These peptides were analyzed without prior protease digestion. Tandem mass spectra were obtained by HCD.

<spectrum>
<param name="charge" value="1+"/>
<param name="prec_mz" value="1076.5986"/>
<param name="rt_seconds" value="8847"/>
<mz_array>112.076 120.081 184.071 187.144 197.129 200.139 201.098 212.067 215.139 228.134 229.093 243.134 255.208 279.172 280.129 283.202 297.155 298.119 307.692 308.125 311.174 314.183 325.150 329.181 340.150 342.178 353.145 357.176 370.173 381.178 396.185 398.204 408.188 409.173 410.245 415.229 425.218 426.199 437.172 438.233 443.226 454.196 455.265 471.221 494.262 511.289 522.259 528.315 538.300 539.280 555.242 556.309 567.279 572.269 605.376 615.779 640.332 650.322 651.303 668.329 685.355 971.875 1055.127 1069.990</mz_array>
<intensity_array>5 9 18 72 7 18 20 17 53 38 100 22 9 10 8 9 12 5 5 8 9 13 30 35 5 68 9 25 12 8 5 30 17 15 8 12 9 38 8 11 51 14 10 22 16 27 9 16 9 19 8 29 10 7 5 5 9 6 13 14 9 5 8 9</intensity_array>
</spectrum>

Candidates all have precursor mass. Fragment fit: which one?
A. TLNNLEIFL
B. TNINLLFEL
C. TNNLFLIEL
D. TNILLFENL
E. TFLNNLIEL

A; TLNNLEIFL.

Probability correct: 0.99
Assigned peaks:
120.081: immonium F
187.144: a2+
215.139: b2+
279.172: y2+
329.181: b3+
342.178: internal-LNN
357.176: internal-NLE
415.229: a4+
425.218: b4-H2O+
426.199: b4-NH3+
443.226: b4+
455.265: internal-LNNL
471.221: internal-NNLE
528.315: a5+
538.300: b5-H2O+
539.280: b5-NH3+
556.309: b5+
668.329: b6-NH3+
685.355: b6+